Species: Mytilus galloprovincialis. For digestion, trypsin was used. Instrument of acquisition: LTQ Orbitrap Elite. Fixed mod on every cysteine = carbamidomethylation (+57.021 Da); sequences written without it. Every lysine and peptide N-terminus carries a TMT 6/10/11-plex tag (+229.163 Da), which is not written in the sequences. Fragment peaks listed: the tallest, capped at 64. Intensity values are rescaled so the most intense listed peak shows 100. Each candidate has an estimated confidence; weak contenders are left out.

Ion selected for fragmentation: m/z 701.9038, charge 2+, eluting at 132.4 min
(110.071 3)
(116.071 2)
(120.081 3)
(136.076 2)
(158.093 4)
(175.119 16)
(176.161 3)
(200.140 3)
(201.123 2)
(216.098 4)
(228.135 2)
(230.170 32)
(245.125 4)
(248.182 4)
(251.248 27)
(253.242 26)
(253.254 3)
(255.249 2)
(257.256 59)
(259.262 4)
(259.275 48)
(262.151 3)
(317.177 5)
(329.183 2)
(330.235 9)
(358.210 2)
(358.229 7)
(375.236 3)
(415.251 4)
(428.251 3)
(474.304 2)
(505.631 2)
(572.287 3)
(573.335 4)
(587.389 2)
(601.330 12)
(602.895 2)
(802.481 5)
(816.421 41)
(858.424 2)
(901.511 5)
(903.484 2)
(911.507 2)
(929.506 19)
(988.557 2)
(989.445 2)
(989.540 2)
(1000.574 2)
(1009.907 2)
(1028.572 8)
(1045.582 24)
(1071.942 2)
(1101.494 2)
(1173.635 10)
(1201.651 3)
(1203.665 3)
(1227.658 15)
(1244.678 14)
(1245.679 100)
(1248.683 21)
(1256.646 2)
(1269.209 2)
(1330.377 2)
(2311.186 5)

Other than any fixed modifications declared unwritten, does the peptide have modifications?
None.

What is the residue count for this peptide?
10 amino acid residues.

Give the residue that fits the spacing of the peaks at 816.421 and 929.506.
That is a gap of 113.085, so it matches leucine or isoleucine (L/I) (residue mass 113.084).

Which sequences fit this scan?
  QGWTNIVLSR: 99%

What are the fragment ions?
158.093 is y1-NH3; 175.119 is y1; 230.170 is intact tag; 245.125 is y2-NH3; 262.151 is y2; 329.183 is internal TNI; 330.235 is a1; 358.210 is y3-NH3; 358.229 is b1; 375.236 is y3; 415.251 is b2; 428.251 is internal TNIV; 474.304 is y4; 573.335 is a3; 587.389 is y5; 601.330 is b3; 802.481 is y7; 816.421 is b5; 901.511 is a6; 929.506 is b6; 988.557 is y8; 1000.574 is a7; 1028.572 is b7; 1045.582 is y9

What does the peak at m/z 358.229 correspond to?
That's b1 at m/z 358.229, in other words the first residue (Q), charge 1+.